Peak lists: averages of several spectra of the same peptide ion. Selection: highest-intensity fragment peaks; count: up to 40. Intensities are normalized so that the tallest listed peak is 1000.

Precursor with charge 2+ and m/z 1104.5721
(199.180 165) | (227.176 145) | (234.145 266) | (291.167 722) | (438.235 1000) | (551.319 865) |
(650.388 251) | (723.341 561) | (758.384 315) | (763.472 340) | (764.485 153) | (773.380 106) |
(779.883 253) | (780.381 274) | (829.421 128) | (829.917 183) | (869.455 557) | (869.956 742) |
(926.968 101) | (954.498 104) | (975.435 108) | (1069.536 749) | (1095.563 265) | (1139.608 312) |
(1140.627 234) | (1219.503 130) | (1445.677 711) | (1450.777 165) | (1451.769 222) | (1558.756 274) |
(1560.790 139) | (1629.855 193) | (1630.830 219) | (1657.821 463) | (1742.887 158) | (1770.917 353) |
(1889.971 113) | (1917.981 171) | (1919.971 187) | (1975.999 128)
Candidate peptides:
* ILEDMRPVDNFDLVLFGSK	almost certain, 99%
Monoisotopic mass: 2207.1296 Da; Bonds covered: 11 of 18; Order not shown by the fragments: M5-R6, P7-D9, N10-D12, S18-K19
Explained peaks:
ion	m/z
a2	199.180
b2	227.176
y2	234.145
y3	291.167
y4	438.235
y5	551.319
y6	650.388
b12^2	723.341
b6	758.384
y7	763.472
y7 isotope	764.485
b13^2	779.883
b13^2 isotope	780.381
b14^2	829.421
b14^2 isotope	829.917
y15^2	869.455
y15^2 isotope	869.956
y16^2	926.968
b9	1069.536
parent-H2O^2	1095.563
y10	1139.608
y10 isotope	1140.627
b12	1445.677
b13	1558.756
b14	1657.821
b15	1770.917
a16	1889.971
b16	1917.981

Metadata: The biological source of the sample is Mus musculus. Fragmentation by HCD.